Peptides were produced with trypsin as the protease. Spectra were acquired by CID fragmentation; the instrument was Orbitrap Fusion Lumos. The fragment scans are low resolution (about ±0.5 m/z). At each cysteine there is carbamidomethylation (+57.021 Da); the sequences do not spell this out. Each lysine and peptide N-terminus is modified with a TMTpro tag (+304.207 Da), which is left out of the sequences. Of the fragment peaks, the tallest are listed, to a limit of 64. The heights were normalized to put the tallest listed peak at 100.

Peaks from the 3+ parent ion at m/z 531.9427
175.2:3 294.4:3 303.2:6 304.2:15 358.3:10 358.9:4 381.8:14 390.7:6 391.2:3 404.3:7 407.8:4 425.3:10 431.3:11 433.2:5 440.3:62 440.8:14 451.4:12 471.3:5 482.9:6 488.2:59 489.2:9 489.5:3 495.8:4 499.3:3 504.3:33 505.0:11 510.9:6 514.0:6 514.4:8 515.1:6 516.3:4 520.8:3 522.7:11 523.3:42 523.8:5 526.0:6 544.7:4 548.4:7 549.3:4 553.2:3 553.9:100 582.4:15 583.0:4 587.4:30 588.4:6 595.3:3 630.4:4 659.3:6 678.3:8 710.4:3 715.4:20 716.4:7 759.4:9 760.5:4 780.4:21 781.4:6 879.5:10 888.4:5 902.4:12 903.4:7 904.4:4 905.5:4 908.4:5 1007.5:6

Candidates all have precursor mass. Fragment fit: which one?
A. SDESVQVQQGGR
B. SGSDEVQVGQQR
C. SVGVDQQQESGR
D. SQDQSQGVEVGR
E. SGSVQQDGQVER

Answer B: SGSDEVQVGQQR. Ion types: b and y; matched: 2 for A, 12 for B, 3 for C, 2 for D and 4 for E.

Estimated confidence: high, 99%
Peaks accounted for: {"175.2": "y1 +R", "303.2": "y2 +Q", "488.2": "y4 +GQ", "587.4": "y5 +V", "715.4": "y6 +Q", "358.3": "y6^2", "407.8": "y7^2 +V", "780.4": "b5", "879.5": "b6 +V", "440.3": "b6^2", "1007.5": "b7 +Q", "504.3": "b7^2", "553.9": "b8^2 +V", "582.4": "b9^2 +G", "710.4": "b11^2 +QQ", "471.3": "y4-NH3", "431.3": "y3 or b2-H2O", "489.2": "y4 M+1", "588.4": "y5 M+1", "716.4": "y6 M+1", "781.4": "b5 M+1"}